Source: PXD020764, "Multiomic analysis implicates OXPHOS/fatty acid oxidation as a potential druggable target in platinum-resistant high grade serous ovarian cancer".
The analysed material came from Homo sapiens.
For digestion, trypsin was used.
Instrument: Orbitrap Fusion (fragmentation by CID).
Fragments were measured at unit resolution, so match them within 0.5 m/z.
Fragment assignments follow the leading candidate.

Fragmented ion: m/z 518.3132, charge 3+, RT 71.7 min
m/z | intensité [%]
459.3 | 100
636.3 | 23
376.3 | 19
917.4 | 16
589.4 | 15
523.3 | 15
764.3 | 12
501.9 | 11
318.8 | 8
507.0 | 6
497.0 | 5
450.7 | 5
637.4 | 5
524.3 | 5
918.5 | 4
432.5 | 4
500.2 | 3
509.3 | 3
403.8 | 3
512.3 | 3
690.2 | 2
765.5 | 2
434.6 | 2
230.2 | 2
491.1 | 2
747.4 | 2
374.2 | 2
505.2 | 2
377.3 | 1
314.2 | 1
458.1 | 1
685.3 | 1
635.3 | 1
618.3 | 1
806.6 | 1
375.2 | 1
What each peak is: y1+ at 376.3, y2+ at 523.3, y3+ at 636.3, y3++ at 318.8, y4++ at 403.8, y5++ at 432.5, b4+ at 690.2, b5+ at 747.4, b6+ at 917.4, b6++ at 459.3, b8++ at 589.4, precursor-H2O+++ at 512.3, y1+ M+1 at 377.3, y2+ M+1 at 524.3, y3+ M+1 at 637.4, b6+ M+1 at 918.5
Interpretation: [+229.1629]-AFNQGK[+42.0106]IFK[+229.1629] 99%
Mods: a TMT 6/10/11-plex tag on the N-terminus, acetylation on K6 and a TMT 6/10/11-plex tag on K9; Formula: C68[13C]8H119N15[15N]2O17; Monoisotopic mass: 1551.9179 Da; Matched intensity: 77%; Cleavages seen: 5 of 8; Observed mass: 1551.918 Da; Order not shown by the fragments: A1-Q4